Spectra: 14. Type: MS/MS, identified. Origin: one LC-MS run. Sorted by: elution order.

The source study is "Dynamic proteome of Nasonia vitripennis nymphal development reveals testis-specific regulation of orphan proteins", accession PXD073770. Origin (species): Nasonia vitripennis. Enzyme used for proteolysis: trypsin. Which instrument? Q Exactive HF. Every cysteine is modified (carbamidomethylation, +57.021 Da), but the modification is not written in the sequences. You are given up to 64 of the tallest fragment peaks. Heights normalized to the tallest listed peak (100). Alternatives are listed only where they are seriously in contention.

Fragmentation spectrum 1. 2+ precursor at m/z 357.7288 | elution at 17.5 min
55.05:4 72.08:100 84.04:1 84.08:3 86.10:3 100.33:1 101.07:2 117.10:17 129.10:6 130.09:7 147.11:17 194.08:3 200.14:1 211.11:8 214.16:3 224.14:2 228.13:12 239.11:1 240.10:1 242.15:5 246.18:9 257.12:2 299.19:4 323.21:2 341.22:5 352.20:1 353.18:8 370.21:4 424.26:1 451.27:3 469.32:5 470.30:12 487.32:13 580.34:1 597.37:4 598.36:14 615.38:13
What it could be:
#1 GGIAGLVK (very likely, 85%)
Mods: none | Precursor neutral mass: 713.443 Da
Marked peaks:
ion	m/z
y(1)	147.11
y(2)	246.18
y(5)	487.32
b(3)	228.13
y(1)-H2O	129.10
y(1)-NH3	130.09
y(5)-NH3	470.30
b(6)-H2O	451.27
a(3)	200.14
int. GIA	242.15
int. AGLV	341.22
Imm-V	72.08
Imm-K-NH3	84.08
Imm-L/I	86.10

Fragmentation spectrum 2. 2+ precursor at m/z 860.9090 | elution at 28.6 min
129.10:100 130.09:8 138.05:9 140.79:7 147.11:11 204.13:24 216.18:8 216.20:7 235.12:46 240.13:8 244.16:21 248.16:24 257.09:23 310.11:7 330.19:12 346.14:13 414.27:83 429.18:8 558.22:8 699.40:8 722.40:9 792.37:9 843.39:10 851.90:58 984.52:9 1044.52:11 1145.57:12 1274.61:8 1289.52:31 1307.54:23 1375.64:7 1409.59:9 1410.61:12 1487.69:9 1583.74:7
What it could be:
#1 HPLCNDDANGNVPLGK (very likely, 90%)
Mods: only the fixed ones | Precursor neutral mass: 1719.803 Da
Marked peaks:
ion	m/z
y(1)	147.11
y(2)	204.13
y(4)	414.27
y(15)	1583.74
y(15)^2	792.37
b(2)	235.12
b(12)	1307.54
y(1)-H2O	129.10
y(1)-NH3	130.09
b(3)-H2O	330.19
b(12)-H2O	1289.52
parent-H2O^2	851.90

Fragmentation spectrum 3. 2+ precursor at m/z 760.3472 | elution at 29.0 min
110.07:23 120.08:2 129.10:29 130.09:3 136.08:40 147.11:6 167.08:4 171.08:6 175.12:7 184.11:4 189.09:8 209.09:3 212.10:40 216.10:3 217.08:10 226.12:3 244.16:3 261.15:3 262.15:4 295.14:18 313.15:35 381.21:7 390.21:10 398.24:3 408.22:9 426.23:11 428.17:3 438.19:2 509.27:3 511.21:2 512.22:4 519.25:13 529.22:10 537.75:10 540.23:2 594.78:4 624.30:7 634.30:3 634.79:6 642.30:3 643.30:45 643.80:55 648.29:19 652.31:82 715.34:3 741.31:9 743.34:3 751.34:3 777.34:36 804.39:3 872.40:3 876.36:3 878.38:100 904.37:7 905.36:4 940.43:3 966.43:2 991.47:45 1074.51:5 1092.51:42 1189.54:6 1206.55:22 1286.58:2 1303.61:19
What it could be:
#1 TDPNTLTEEEQSR (near certain, 99%)
Mods: none | Precursor neutral mass: 1518.680 Da
Marked peaks:
ion	m/z
y(1)	175.12
y(2)	262.15
y(3)	390.21
y(4)	519.25
y(5)	648.29
y(6)	777.34
y(7)	878.38
y(8)	991.47
y(9)	1092.51
y(10)	1206.55
y(11)	1303.61
y(11)^2	652.31
b(2)	217.08
b(5)	529.22
b(6)	642.30
b(8)	872.40
y(9)-H2O	1074.51
y(9)-H2O^2	537.75
y(10)-NH3	1189.54
y(10)-H2O^2	594.78
y(11)-NH3	1286.58
y(11)-H2O^2	643.30
y(11)-NH3^2	643.80
b(5)-H2O	511.21
b(6)-H2O	624.30
a(2)	189.09
parent-H2O^2	751.34
int. PN-CO	184.11
int. PN	212.10
int. NT	216.10
int. PNT-H2O	295.14
int. PNT	313.15
int. PNTL	426.23

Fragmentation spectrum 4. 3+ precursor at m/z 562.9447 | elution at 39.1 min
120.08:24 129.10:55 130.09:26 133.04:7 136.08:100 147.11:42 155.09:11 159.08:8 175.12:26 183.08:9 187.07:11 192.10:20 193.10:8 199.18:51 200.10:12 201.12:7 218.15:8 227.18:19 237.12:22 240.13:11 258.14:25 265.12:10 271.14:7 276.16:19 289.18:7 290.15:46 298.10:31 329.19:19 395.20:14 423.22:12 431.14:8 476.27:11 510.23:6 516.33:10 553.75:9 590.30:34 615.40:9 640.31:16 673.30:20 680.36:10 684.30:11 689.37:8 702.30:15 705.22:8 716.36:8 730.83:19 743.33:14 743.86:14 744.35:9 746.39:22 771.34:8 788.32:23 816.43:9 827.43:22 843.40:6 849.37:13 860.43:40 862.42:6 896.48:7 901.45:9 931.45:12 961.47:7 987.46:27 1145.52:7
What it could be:
#1 LLDAEDVDTARPDEK (very likely, 90%)
Mods: none | Precursor neutral mass: 1685.812 Da
Marked peaks:
ion	m/z
y(1)	147.11
y(2)	276.16
y(7)	816.43
y(8)	931.45
y(13)^2	730.83
b(2)	227.18
y(1)-H2O	129.10
y(1)-NH3	130.09
y(2)-H2O	258.14
b(12)-NH3^2	640.31
a(2)	199.18
Further peaks fit a co-eluting peptide: YTNGVNFPGR (2+), giving y(1) 175.12, b(2) 265.12, y(3) 329.19, y(5) 590.30, y(7) 746.39, y(8) 860.43

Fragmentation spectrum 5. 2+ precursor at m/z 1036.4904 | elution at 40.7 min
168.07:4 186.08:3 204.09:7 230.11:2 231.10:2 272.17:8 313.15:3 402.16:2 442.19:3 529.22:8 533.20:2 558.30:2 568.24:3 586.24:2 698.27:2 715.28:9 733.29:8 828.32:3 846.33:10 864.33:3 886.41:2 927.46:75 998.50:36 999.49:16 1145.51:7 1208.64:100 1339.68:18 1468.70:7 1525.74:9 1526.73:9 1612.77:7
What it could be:
#1 ETTQSGEMPIAPGNTSQAPR (near certain, 99%)
Mods: none | Precursor neutral mass: 2070.966 Da
Marked peaks:
ion	m/z
y(2)	272.17
y(5)	558.30
y(9)	927.46
y(10)	998.50
y(12)	1208.64
y(13)	1339.68
y(15)	1525.74
y(16)	1612.77
b(2)	231.10
b(7)	733.29
b(8)	864.33
b(11)	1145.51
b(4)-H2O	442.19
b(5)-H2O	529.22
b(6)-H2O	586.24
b(7)-H2O	715.28
b(8)-H2O	846.33
int. TQ	230.11
int. QSGE	402.16

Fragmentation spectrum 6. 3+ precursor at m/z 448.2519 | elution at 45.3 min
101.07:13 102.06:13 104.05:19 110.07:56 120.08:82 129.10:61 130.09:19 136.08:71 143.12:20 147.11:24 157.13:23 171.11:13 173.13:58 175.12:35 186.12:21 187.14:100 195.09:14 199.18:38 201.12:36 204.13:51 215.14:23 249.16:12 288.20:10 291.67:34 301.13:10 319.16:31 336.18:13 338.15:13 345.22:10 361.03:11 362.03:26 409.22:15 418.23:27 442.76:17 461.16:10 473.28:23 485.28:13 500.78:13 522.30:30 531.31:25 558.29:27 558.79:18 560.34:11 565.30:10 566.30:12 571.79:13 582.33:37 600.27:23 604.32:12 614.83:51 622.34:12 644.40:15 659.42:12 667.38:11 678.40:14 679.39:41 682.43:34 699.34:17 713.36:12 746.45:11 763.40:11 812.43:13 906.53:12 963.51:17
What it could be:
#1 VAEHYVLIVDGK (near certain, 99%)
Mods: none | Precursor neutral mass: 1341.734 Da
Marked peaks:
ion	m/z
y(1)	147.11
y(2)	204.13
y(3)	319.16
y(4)	418.23
y(5)	531.31
y(8)	906.53
y(9)^2	522.30
y(11)^2	622.34
b(2)	171.11
b(5)	600.27
b(6)	699.34
b(7)	812.43
y(1)-H2O	129.10
y(1)-NH3	130.09
y(2)-H2O	186.12
a(2)	143.12
int. AEH	338.15
Imm-E	102.06
Imm-H	110.07
Imm-Y	136.08
Further peaks fit a co-eluting peptide: ALGHPYVMQLGR (3+), giving y(1) 175.12, y(3) 345.22, y(4) 473.28, y(5) 604.32, y(8) 963.51

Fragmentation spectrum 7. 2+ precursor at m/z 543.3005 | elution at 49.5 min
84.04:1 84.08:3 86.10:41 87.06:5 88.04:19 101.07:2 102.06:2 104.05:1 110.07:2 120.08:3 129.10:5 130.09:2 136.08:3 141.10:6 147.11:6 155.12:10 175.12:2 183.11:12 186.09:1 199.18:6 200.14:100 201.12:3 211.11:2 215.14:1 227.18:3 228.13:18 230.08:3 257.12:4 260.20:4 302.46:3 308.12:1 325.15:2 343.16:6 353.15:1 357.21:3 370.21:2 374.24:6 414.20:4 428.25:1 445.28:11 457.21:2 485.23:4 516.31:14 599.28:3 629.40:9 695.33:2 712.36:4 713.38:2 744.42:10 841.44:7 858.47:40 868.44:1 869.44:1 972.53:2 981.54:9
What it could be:
#1 NINDLAANIK (near certain, 99%)
Mods: none | Precursor neutral mass: 1084.586 Da
Marked peaks:
ion	m/z
y(1)	147.11
y(2)	260.20
y(3)	374.24
y(4)	445.28
y(5)	516.31
y(6)	629.40
y(7)	744.42
y(8)	858.47
b(2)	228.13
b(4)	457.21
b(7)	712.36
y(1)-H2O	129.10
y(1)-NH3	130.09
y(3)-NH3	357.21
y(4)-NH3	428.25
y(8)-NH3	841.44
b(2)-NH3	211.11
b(3)-NH3	325.15
b(7)-NH3	695.33
a(1)	87.06
a(2)	200.14
int. AN	186.09
int. ND	230.08
int. AAN	257.12
int. IND	343.16
int. LAAN	370.21
int. NDLA	414.20
Imm-K-NH3	84.08
Imm-L/I	86.10
Imm-D	88.04

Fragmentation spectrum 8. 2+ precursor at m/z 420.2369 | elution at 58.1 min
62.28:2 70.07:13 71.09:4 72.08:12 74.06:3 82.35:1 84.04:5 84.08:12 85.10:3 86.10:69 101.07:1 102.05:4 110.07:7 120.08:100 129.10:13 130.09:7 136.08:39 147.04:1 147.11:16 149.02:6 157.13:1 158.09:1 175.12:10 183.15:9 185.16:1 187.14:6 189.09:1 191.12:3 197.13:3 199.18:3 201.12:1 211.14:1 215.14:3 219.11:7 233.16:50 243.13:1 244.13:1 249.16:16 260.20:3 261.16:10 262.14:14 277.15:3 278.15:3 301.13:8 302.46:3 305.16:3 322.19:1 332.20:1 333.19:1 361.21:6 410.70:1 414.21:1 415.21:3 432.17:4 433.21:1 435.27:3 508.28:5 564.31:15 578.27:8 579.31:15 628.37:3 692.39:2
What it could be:
#1 FLAFVDK (near certain, 99%)
Mods: none | Precursor neutral mass: 838.459 Da
Marked peaks:
ion	m/z
y(1)	147.11
y(2)	262.14
y(3)	361.21
y(4)	508.28
y(5)	579.31
y(6)	692.39
b(2)	261.16
b(3)	332.20
y(1)-H2O	129.10
y(1)-NH3	130.09
y(2)-H2O	244.13
a(2)	233.16
int. AF-CO	191.12
int. AF	219.11
int. AFVD	433.21
Imm-V	72.08
Imm-K-NH3	84.08
Imm-L/I	86.10
Imm-F	120.08

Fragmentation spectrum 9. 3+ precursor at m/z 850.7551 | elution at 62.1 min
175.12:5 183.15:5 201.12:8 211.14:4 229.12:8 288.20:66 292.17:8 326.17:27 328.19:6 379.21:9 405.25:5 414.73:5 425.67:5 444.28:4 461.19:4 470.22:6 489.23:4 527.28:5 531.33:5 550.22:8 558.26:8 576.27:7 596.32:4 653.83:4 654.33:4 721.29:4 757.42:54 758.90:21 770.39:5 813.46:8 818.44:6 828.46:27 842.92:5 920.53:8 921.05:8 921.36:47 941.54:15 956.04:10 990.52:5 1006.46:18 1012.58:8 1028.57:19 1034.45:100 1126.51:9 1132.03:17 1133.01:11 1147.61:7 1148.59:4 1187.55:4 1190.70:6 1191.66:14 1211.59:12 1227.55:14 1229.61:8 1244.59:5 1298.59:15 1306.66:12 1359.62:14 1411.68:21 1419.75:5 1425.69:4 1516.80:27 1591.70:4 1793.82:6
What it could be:
#1 RYDDNGEAIPLDYSLAPEKDIR (near certain, 99%)
Mods: none | Precursor neutral mass: 2549.243 Da
Marked peaks:
ion	m/z
y(1)	175.12
y(2)	288.20
y(4)	531.33
y(6)	757.42
y(6)^2	379.21
y(7)	828.46
y(7)^2	414.73
y(8)	941.54
y(9)	1028.57
y(10)^2	596.32
y(11)	1306.66
y(11)^2	653.83
y(12)	1419.75
y(13)	1516.80
y(13)^2	758.90
b(4)	550.22
b(6)	721.29
b(7)^2	425.67
b(8)	921.36
b(8)^2	461.19
b(9)	1034.45
b(11)	1244.59
b(12)	1359.62
b(16)	1793.82
b(20)^2	1132.03
b(11)-NH3	1227.55
b(14)-H2O	1591.70
a(9)	1006.46
int. IP-CO	183.15
int. SL	201.12
int. IP	211.14
int. LD	229.12
int. PLD	326.17
int. PEKD	470.22
int. PLDYS	576.27
y(11)^2 isotope	654.33

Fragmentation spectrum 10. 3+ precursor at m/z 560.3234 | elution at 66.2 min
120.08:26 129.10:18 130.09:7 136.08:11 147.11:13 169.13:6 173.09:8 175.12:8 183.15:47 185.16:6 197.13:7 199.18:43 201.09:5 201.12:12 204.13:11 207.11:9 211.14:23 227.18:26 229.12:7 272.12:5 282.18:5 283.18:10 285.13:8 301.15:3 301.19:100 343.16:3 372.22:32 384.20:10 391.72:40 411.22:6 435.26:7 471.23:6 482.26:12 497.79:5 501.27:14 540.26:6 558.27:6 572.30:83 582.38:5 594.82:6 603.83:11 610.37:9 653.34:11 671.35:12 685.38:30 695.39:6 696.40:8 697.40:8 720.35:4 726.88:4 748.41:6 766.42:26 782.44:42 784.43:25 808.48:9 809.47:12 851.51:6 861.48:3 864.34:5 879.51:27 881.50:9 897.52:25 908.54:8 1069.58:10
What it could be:
#1 LLVFHSSLPIAEAPGK (near certain, 99%)
Mods: none | Precursor neutral mass: 1677.948 Da
Marked peaks:
ion	m/z
y(1)	147.11
y(2)	204.13
y(3)	301.19
y(4)	372.22
y(5)	501.27
y(6)	572.30
y(7)	685.38
y(8)	782.44
y(8)^2	391.72
y(11)	1069.58
y(12)^2	603.83
b(2)	227.18
b(5)	610.37
b(6)	697.40
b(7)	784.43
b(8)	897.52
b(9)^2	497.79
y(1)-H2O	129.10
y(1)-NH3	130.09
y(3)-H2O	283.18
y(12)-H2O^2	594.82
b(7)-H2O	766.42
b(8)-H2O	879.51
a(2)	199.18
a(5)	582.38
int. AE-CO	173.09
int. LP-CO	183.15
int. AE	201.09
int. SL	201.12
int. LP	211.14
int. AEA	272.12
int. PIA	282.18
int. FH	285.13
int. VFH	384.20
int. PIAE	411.22
int. VFHS	471.23
int. PIAEA	482.26
Imm-F	120.08

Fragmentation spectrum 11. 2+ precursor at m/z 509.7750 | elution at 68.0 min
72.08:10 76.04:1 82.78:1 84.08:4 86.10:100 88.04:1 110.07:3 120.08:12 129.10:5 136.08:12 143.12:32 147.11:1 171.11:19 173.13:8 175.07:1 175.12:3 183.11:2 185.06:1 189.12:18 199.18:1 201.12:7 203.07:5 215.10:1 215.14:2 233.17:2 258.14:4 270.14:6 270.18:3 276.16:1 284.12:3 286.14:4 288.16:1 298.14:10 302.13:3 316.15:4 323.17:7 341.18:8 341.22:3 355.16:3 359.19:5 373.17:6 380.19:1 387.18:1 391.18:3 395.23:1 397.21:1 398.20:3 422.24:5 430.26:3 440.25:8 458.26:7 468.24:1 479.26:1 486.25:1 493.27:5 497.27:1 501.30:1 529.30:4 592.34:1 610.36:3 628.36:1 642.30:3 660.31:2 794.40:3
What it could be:
#1 GLSTVAVDSLG (near certain, 99%)
Mods: none | Precursor neutral mass: 1017.535 Da
Marked peaks:
ion	m/z
y(1)	76.04
y(2)	189.12
y(3)	276.16
y(4)	391.18
b(2)	171.11
b(3)	258.14
b(4)	359.19
b(5)	458.26
b(6)	529.30
b(7)	628.36
y(4)-H2O	373.17
b(4)-H2O	341.18
b(5)-H2O	440.25
b(7)-H2O	610.36
a(2)	143.12
a(5)	430.26
a(6)	501.30
int. LS-CO	173.13
int. DS-CO	175.07
int. LS-H2O	183.11
int. DS-H2O	185.06
int. LS	201.12
int. DS	203.07
int. VD	215.10
int. STV-H2O	270.14
int. VAV	270.18
int. VDS-H2O	284.12
int. AVD	286.14
int. STV	288.16
int. DSL-H2O	298.14
int. VDS	302.13
int. DSL	316.15
Imm-V	72.08
Imm-L/I	86.10
Imm-D	88.04

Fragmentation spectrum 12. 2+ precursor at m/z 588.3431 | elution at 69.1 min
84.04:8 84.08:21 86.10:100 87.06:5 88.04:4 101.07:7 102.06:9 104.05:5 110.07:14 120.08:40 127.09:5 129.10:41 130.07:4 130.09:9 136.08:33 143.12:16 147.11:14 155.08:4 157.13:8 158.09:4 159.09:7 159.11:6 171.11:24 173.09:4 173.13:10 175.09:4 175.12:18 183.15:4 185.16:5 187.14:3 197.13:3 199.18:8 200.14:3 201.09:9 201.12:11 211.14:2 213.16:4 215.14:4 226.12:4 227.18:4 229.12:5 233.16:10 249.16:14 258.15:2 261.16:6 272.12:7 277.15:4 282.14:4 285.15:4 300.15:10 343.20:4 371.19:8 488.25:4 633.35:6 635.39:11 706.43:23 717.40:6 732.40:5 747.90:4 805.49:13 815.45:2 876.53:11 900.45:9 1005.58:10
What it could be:
#1 VAEAVATFLVR (near certain, 99%)
Mods: none | Precursor neutral mass: 1174.672 Da
Marked peaks:
ion	m/z
y(1)	175.12
y(5)	635.39
y(6)	706.43
y(7)	805.49
y(8)	876.53
y(9)	1005.58
b(2)	171.11
b(3)	300.15
b(4)	371.19
y(1)-NH3	158.09
b(3)-H2O	282.14
a(2)	143.12
a(4)	343.20
int. AT-H2O	155.08
int. AT	173.09
int. LV-CO	185.16
int. AE	201.09
int. LV	213.16
int. FL-CO	233.16
int. FL	261.16
int. AEA	272.12
Imm-E-H2O	84.04
Imm-L/I	86.10
Imm-E	102.06
Imm-F	120.08

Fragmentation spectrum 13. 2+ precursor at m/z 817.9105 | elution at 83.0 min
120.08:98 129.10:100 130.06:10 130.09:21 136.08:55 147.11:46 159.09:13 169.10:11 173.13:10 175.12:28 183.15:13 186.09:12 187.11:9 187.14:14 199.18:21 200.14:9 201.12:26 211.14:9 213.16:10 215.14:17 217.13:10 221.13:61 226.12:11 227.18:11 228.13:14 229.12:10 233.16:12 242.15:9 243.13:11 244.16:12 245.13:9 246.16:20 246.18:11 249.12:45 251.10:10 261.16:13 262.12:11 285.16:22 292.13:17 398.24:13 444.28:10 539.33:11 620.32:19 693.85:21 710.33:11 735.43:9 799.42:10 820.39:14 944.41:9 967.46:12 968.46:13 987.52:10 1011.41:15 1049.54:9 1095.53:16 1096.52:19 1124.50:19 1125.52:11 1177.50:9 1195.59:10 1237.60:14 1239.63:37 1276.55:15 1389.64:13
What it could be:
#1 NAVLLLADDAGFEMR (near certain, 99%)
Mods: none | Precursor neutral mass: 1633.806 Da
Marked peaks:
ion	m/z
y(1)	175.12
y(6)	710.33
y(9)	1011.41
y(10)	1124.50
y(11)	1237.60
b(2)	186.09
b(3)	285.16
b(4)	398.24
Imm-F	120.08

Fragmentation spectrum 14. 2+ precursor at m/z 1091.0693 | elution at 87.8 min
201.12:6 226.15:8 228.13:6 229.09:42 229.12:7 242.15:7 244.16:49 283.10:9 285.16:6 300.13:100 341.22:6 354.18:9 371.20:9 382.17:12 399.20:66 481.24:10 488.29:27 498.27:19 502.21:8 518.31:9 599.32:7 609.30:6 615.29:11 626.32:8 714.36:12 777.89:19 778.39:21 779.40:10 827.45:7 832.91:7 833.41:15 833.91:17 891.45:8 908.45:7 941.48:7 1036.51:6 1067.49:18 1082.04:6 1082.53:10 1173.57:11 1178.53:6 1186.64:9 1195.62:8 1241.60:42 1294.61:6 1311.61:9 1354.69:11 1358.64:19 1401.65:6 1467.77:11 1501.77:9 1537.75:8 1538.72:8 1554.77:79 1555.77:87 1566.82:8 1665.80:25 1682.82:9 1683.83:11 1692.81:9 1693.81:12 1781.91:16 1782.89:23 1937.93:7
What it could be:
#1 SDADLLVLIPYQDTYDVIK (very likely, 90%)
Mods: none | Precursor neutral mass: 2180.124 Da
Marked peaks:
ion	m/z
y(10)	1241.60
y(11)	1354.69
y(12)	1467.77
y(13)	1566.82
b(5)	502.21
b(6)	615.29
b(7)	714.36
b(8)	827.45